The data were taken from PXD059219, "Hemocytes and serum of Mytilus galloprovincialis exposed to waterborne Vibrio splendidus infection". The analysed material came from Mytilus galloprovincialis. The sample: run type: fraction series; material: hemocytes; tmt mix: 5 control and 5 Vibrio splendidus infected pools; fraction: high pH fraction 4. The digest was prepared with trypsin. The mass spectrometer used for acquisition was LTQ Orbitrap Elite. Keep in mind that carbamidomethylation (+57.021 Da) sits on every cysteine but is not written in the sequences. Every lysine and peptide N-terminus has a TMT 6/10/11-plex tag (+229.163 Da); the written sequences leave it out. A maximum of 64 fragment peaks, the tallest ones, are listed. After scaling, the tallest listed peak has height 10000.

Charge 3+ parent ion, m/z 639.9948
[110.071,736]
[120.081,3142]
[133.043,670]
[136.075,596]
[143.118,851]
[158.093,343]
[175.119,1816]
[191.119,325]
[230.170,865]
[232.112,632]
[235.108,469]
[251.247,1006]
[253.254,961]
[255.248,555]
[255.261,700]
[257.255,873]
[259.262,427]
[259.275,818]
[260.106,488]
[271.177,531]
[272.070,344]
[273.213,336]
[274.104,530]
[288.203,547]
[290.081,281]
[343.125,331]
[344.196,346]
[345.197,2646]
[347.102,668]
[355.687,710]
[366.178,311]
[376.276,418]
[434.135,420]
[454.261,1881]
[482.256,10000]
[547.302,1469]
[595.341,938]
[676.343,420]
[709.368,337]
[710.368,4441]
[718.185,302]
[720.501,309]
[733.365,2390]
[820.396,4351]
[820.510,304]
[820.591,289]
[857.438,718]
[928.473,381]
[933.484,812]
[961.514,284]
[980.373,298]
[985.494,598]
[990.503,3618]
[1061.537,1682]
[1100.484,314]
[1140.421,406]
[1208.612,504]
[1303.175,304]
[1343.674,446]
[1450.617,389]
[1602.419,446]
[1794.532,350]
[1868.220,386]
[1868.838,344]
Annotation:
482.26  b2
710.37  b4
820.40  y7
990.50  y9
120.08  imm. F
345.20  b1
733.37  y6
454.26  a2
175.12  y1
1061.54  y10
547.30  y4
595.34  b3
230.17  cleaved tag
933.48  y8
110.07  imm. H
857.44  b5
355.69  b4^2+
133.04  imm. C(cam)
347.10  internal GEC
232.11  internal CV-CO
985.49  b7
288.20  y2
271.18  y2-NH3
274.10  internal SGE
1208.61  y11
260.11  internal CV
434.14  internal SGEC
676.34  y5
928.47  b6
272.07  internal EC-H2O
158.09  y1-NH3
366.18  internal HID
290.08  internal EC
Candidates: {"DHIDFAGLSGECVLR": "99%"}
Modified residues: only the fixed ones
Share of listed intensity explained: 77%
Backbone bonds with an ion: 13 of 14